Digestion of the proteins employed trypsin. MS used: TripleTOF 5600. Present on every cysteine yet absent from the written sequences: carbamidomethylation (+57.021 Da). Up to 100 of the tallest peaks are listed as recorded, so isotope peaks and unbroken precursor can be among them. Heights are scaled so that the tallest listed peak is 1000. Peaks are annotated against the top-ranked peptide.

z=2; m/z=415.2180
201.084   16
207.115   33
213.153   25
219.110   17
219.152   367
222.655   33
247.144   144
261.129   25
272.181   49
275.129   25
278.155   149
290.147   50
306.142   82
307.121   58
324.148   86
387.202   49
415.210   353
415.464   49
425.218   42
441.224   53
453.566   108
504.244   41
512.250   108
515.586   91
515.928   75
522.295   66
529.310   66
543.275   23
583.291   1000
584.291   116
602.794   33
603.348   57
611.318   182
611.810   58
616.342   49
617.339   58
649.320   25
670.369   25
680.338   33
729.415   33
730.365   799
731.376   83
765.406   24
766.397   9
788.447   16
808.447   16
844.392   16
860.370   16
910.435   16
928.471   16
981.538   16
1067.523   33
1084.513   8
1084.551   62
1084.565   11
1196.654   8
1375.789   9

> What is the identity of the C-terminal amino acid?
K, lysine.

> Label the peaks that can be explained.
278.16 y2, 441.22 y3, 512.25 y4, 583.29 y5, 730.37 y6, 247.14 b2, 261.13 y2-NH3, 219.15 a2, 584.29 y5 iso1

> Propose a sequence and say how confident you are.
VFAAYMK (confidence 0.99)